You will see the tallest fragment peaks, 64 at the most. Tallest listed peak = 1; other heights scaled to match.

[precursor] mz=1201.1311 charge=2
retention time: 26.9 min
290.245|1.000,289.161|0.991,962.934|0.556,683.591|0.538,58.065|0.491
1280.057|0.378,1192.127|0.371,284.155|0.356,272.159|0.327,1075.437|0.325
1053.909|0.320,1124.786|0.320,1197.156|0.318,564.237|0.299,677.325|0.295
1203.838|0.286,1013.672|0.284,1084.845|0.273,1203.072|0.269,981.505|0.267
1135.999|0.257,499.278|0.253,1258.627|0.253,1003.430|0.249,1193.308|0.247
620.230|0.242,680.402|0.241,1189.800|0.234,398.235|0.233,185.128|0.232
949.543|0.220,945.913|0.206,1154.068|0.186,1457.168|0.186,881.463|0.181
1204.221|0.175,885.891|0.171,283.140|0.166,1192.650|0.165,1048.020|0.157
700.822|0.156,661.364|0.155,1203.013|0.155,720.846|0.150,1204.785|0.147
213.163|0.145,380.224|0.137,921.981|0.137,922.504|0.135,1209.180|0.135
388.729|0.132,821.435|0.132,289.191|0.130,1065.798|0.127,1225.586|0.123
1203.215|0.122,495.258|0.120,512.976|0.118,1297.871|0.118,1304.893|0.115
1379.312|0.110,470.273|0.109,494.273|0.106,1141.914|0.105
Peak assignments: no ion series assigned
Best candidate: not identified
Observed mass: 2400.248 Da

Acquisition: Digestion enzyme: trypsin. Tandem mass spectra were obtained by CID.